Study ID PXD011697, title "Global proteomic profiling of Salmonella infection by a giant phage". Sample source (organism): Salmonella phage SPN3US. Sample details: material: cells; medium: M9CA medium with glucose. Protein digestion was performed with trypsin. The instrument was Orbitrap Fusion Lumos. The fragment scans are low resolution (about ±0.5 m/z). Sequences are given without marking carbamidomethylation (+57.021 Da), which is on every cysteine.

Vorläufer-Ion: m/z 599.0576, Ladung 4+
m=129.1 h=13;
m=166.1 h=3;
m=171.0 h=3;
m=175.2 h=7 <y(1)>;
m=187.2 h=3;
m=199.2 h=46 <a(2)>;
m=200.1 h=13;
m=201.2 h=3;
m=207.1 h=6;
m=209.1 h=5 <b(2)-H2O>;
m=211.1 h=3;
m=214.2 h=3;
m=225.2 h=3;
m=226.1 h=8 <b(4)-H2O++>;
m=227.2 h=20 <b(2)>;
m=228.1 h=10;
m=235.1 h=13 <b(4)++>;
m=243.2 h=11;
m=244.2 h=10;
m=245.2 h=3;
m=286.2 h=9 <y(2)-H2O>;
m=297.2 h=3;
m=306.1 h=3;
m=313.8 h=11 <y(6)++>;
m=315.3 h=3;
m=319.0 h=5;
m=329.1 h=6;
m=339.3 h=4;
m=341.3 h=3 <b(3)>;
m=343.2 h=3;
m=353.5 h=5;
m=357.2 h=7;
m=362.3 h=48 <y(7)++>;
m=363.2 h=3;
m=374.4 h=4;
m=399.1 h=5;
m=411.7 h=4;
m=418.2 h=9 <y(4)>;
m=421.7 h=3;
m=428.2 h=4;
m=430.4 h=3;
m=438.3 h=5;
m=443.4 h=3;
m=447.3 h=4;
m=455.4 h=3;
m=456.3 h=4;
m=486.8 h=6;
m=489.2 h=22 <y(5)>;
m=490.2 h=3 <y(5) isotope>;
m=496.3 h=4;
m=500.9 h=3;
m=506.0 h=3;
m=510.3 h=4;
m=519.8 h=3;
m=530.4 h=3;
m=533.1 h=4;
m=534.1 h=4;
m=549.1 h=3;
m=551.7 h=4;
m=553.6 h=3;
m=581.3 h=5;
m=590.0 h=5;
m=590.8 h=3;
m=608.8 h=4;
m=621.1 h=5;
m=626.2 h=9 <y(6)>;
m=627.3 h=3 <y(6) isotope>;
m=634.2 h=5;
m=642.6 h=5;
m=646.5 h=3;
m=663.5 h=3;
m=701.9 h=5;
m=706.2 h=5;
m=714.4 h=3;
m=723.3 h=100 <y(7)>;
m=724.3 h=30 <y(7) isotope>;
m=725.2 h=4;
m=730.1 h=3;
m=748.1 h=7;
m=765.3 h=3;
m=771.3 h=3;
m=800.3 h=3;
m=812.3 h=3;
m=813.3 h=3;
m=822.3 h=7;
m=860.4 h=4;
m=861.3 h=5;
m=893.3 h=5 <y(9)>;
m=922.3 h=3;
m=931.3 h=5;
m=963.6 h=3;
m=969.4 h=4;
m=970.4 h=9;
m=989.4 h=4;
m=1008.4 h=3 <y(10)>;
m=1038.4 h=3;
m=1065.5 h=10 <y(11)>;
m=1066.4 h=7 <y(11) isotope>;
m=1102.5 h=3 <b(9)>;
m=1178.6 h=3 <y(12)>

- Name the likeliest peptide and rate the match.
  #1 ILNKPM[Oxidation]NM[Oxidation]QLLGDAVPHAGGER	99%

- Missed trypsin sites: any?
  No.

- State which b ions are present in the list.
  b2, b3, b4 and b9.

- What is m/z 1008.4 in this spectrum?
  You are looking at y(10) at m/z 1008.4, which corresponds to the last 10 residues (DAVPHAGGER), charge 1+.

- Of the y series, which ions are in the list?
  y1, y4, y5, y6, y7, y9, y10, y11 and y12.